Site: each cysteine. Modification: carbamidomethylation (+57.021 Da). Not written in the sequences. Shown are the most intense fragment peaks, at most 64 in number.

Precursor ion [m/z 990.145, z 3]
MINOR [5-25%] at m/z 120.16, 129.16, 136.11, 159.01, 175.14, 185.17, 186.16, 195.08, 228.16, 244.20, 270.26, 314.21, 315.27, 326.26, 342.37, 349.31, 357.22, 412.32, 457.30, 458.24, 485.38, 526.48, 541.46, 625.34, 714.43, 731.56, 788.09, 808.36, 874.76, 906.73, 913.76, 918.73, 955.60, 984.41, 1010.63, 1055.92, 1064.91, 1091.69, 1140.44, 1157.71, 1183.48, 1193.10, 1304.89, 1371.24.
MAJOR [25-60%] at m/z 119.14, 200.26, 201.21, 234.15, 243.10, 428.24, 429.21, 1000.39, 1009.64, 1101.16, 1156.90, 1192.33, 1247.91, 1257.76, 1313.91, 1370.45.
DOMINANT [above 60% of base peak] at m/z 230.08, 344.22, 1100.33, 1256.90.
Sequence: TQNIEAIAEYNFHSGFHPSLSYLDSK - firm
PTMs: none
Chemical formula: C134H194N34O43
Explained intensity: 48%
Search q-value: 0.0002
Protein: Porin-like protein BU359 (BU359, P57440)
Residues: 287-312
Precursor neutral mass: 2967.413 Da
Residues whose order the peaks leave open: T1-Q2, N11-F12, H13-H17, P18-S21, Y22-L23, S25-K26
Peak identities: 230.08 = b(2) | 1256.90 = y(22)^2 | 1100.33 = y(19)^2 | 344.22 = b(3) | 1009.64 = y(9) | 1156.90 = y(20)^2 | 1192.33 = y(21)^2 | 234.15 = y(2) | 1000.39 = y(17)^2 | 1370.45 = y(24)^2 | 984.41 = parent-H2O^3 | 457.30 = b(4) | 1010.63 = y(9) isotope | 349.31 = y(3) | 326.26 = b(3)-H2O | 788.09 = y(14)^2 | 1064.91 = y(18)^2 | 129.16 = y(1)-H2O | 136.11 = Y immonium | 918.73 = y(16)^2 | 625.34 = y(5) | 175.14 = y(3)^2

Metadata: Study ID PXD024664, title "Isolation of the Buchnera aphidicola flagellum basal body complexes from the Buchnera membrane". The sample was sourced from Buchnera aphidicola str. APS (Acyrthosiphon pisum). Conditions of this sample: strain: APS (symbiont of Acyrthosiphon pisum); material: Buchnera cells isolated from pea aphids; host: Acyrthosiphon pisum line LSR1, 4th instar. enzyme=trypsin. Instrument for these spectra: Orbitrap Fusion. The fragment scans are low resolution (about ±0.5 m/z).